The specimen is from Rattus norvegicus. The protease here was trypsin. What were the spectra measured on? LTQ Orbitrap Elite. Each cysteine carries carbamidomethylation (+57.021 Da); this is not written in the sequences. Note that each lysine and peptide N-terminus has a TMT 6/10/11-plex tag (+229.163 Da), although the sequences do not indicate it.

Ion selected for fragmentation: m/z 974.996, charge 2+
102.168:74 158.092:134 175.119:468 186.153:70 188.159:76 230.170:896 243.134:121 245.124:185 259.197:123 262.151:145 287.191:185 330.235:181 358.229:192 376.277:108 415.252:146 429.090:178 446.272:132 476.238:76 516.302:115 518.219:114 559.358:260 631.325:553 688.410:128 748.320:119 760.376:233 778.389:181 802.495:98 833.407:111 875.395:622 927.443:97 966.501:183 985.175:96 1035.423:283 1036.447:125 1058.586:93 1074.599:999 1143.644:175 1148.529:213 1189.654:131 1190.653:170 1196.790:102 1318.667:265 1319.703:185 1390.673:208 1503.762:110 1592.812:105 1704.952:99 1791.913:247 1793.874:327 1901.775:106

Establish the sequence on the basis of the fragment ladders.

The precursor has m/z 974.996 and charge 2+, which gives a neutral mass of 1947.977 Da.

y series from the C-terminal end, starting value H2O + H+ (19.018):
y1 175.119: +156.101 = R
y2 262.151: +87.032 = S
y4 446.272: +184.121 = a gap, perhaps A + L/I
y5 559.358: +113.086 = L/I
y? 1074.599: +515.241 = unidentified residues
y? 1318.667: +244.068 = a gap, perhaps D + E
Between the last y ion and the whole peptide (MH+): 630.32 = unidentified residues

b series read N-terminus first; origin at a proton (1.007):
b1 287.191: +286.184 = G with the terminal +229.16
b2 358.229: +71.038 = A
b3 415.252: +57.023 = G
b4 516.302: +101.050 = T
b5 631.325: +115.023 = D
b6 760.376: +129.051 = E
b7 875.395: +115.019 = maybe D
b8 1035.423: +160.028 = C(+57.02)

Given the precursor mass, the b ion at 1035.423 and the y ion at 559.358 break bonds that are 355.21 apart: unidentified residues

Putting the steps together: GAGTDE(115.019 Da)C(355.21 Da)L(184.121 Da)SR. This is not a full sequence. Leu and Ile weigh the same, so both are written L.

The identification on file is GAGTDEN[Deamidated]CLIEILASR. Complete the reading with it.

115.019 Da is N[Deamidated], whose residues add up to 115.027.
355.21 Da is LIE, whose residues add up to 355.211.
184.121 Da is LA, whose residues add up to 184.121.
The whole peptide comes to 1947.977 Da, against 1947.977 measured.

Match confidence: 99%
Fragment matches: 158.092 y1-NH3; 175.119 y1; 230.170 tag ion; 243.134 int(IE); 245.124 y2-NH3; 259.197 a1; 262.151 y2; 287.191 b1; 330.235 a2; 358.229 b2; 415.252 b3; 446.272 y4; 516.302 b4; 559.358 y5; 631.325 b5; 760.376 b6; 875.395 b7; 1035.423 b8; 1074.599 y9; 1318.667 y11